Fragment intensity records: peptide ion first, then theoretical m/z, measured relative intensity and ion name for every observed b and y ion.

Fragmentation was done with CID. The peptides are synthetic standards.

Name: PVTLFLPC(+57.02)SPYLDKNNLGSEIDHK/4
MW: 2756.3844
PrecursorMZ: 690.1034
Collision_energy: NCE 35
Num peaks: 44
284.172 10 y2
298.176 7 b3
393.193 10 y7^2
399.199 3 y3
411.260 7 b4
418.886 4 y11^3
449.735 3 y8^2
457.228 6 y12^3
494.923 3 y13^3
506.757 1 y9^2
512.283 6 y4
558.329 24 b5
563.778 1 y10^2
581.628 70 y15^3
610.639 7 y16^3
627.826 7 y11^2
641.325 8 y5
663.983 4 y17^3
671.413 52 b6
696.334 31 y18^3
728.357 14 y6
734.028 58 y19^3
741.881 14 y13^2
768.465 4 b7
785.379 42 y7
816.429 1 b14^2
820.746 21 y21^3
823.413 8 y14^2
871.100 3 b23^3
871.939 100 y15^2
873.450 37 b15^2
887.451 6 y23^3
898.463 6 y8
915.455 44 y16^2
928.496 13 b8
930.472 24 b16^2
987.014 6 b17^2
995.470 13 y17^2
1012.506 1 y9
1015.528 11 b9
1043.997 87 y18^2
1100.539 8 y19^2
1126.549 1 y10
1174.073 13 y20^2

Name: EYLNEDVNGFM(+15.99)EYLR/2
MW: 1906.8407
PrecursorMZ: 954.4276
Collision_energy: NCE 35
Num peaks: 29
288.203 4 y2
293.113 2 b2
406.197 2 b3
451.266 11 y3
520.240 3 b4
572.776 2 y9^2
580.309 18 y4
649.283 6 b5
727.344 33 y5
751.833 5 y12^2
764.310 6 b6
808.375 10 y13^2
863.378 17 b7
874.413 14 y6
889.906 2 y14^2
931.434 62 y7
977.421 7 b8
1034.443 3 b9
1045.477 100 y8
1144.546 25 y9
1181.511 6 b10
1259.573 40 y10
1328.546 4 b11
1388.615 14 y11
1457.589 3 b12
1502.658 14 y12
1615.742 2 y13
1620.652 3 b13
1733.736 4 b14

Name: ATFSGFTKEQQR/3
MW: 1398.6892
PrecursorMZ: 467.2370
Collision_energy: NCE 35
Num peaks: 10
173.092 5 b2
303.178 1 y2
395.214 1 y6^2
407.193 2 b4
431.236 1 y3
497.259 9 y8^2
540.775 12 y9^2
560.279 2 y4
614.309 100 y10^2
664.833 4 y11^2

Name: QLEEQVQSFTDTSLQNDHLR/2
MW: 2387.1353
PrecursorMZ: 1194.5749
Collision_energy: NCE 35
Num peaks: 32
425.262 13 y3
500.235 4 b4
540.289 4 y4
599.794 6 y10^2
628.294 6 b5
650.318 1 y11^2
654.332 18 y5
723.852 2 y12^2
727.362 2 b6
767.368 2 y13^2
782.390 19 y6
831.398 3 y14^2
855.421 7 b7
880.932 6 y15^2
895.474 10 y7
942.453 3 b8
944.961 15 y16^2
982.506 26 y8
1009.482 24 y17^2
1050.977 1 b18^2
1074.004 18 y18^2
1083.554 100 y9
1089.521 16 b9
1130.546 80 y19^2
1198.581 3 y10
1299.629 36 y11
1305.596 11 b11
1446.697 18 y12
1493.675 1 b13
1533.729 46 y13
1661.788 24 y14
1760.856 8 y15

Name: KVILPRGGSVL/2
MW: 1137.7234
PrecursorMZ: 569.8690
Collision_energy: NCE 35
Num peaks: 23
228.171 17 b2
341.255 8 b3
343.203 1 y7^2
354.250 2 b6^2
375.224 22 y4
382.761 3 b7^2
399.745 3 y8^2
411.271 2 b8^2
454.339 26 b4
456.287 9 y9^2
504.322 26 b10^2
505.821 5 y10^2
551.392 35 b5
588.346 3 y6
685.399 80 y7
707.493 4 b6
764.514 32 b7
798.483 44 y8
821.536 2 b8
908.568 1 b9
911.567 100 y9
1007.636 6 b10
1010.636 44 y10

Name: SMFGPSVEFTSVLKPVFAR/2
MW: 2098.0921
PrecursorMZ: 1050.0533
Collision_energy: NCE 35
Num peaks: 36
393.224 5 y3
423.170 2 b4
492.293 2 y4
508.816 2 y9^2
520.222 2 b5
559.340 2 y10^2
589.346 100 y5
632.874 3 y11^2
697.396 2 y12^2
706.323 2 b7
717.441 37 y6
746.930 4 y13^2
790.446 1 y14^2
830.525 46 y7
835.365 4 b8
838.972 51 y15^2
867.483 60 y16^2
929.593 16 y8
941.017 75 y17^2
982.434 15 b9
1006.537 6 y18^2
1016.625 27 y9
1083.482 4 b10
1117.673 33 y10
1170.514 3 b11
1264.741 44 y11
1269.582 9 b12
1382.666 13 b13
1393.784 72 y12
1492.852 7 y13
1510.761 10 b14
1579.884 2 y14
1676.937 6 y15
1706.882 2 b16
1733.958 3 y16
1924.988 3 b18

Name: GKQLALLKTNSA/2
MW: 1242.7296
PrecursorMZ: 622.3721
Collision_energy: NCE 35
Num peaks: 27
186.124 6 b2
291.130 4 y3
314.182 14 b3
317.182 2 y6^2
362.739 2 b7^2
373.724 18 y7^2
392.178 14 y4
409.243 17 y8^2
427.266 30 b4
465.785 7 y9^2
477.311 6 b9^2
498.303 37 b5
520.273 100 y5
529.814 20 y10^2
534.332 33 b10^2
577.848 34 b11^2
593.861 17 y11^2
611.388 34 b6
633.357 61 y6
724.472 84 b7
746.441 82 y7
817.478 83 y8
852.567 27 b8
930.562 51 y9
953.614 11 b9
1058.620 28 y10
1067.657 5 b10

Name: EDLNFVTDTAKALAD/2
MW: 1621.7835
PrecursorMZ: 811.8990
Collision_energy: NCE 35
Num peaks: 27
318.166 3 y3
358.161 2 b3
389.203 4 y4
472.204 4 b4
517.298 21 y5
576.301 3 y11^2
588.335 15 y6
617.801 9 b11^2
619.272 15 b5
653.320 83 b12^2
689.383 25 y7
709.862 78 b13^2
718.341 24 b6
745.380 100 b14^2
747.378 4 y14^2
804.410 3 y8
819.388 3 b7
905.457 58 y9
934.415 7 b8
1004.526 38 y10
1035.463 5 b9
1106.500 13 b10
1151.594 12 y11
1234.595 8 b11
1265.637 6 y12
1305.632 25 b12
1418.716 27 b13

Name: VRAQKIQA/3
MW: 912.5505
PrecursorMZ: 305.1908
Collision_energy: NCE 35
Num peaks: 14
90.055 2 y1
128.592 15 b2^2
228.140 37 b4^2
256.177 32 b2
292.187 5 b5^2
294.179 32 y5^2
327.214 5 b3
329.698 37 y6^2
331.198 7 y3
348.729 17 b6^2
407.748 44 y7^2
412.759 100 b7^2
455.272 7 b4
459.293 12 y4

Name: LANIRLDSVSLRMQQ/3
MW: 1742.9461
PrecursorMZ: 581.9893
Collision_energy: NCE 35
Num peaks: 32
185.128 2 b2
275.135 1 y2
341.224 1 b6^2
381.700 9 y6^2
398.737 3 b7^2
406.175 5 y3
412.255 2 b4
431.234 2 y7^2
442.253 3 b8^2
474.750 2 y8^2
491.788 11 b9^2
532.264 1 y9^2
535.304 7 b10^2
562.277 14 y4
568.357 7 b5
591.846 2 b11^2
666.856 5 y11^2
669.896 11 b12^2
675.361 10 y5
681.441 1 b6
723.398 3 y12^2
735.417 22 b13^2
762.393 35 y6
780.420 37 y13^2
796.468 2 b7
799.446 100 b14^2
815.938 4 y14^2
861.461 1 y7
883.500 4 b8
948.493 2 y8
982.568 7 b9
1069.600 1 b10

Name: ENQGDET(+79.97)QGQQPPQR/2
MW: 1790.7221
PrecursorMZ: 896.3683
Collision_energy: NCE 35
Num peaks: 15
400.230 3 y3
497.283 100 y4
625.342 19 y5
673.242 1 b6
753.400 2 y6
774.826 4 y13^2
810.422 14 y7
938.480 3 y8
982.315 1 b8
1119.494 4 y9
1167.395 3 b10
1248.537 2 y10
1295.454 20 b11
1420.585 3 y12
1617.618 1 b14

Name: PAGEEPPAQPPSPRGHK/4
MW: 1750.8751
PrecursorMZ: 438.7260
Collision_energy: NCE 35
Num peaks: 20
292.500 5 y8^3
297.677 2 y5^2
335.186 2 y9^3
341.193 2 y3
355.161 3 b4
389.720 12 y7^2
391.216 19 y11^3
423.567 67 y12^3
466.581 5 y13^3
484.204 54 b5
502.275 17 y9^2
528.602 4 y15^3
537.794 23 y10^2
581.257 14 b6
586.320 100 y11^2
594.347 1 y5
634.847 9 y12^2
681.379 1 y6
749.346 4 b8
778.432 2 y7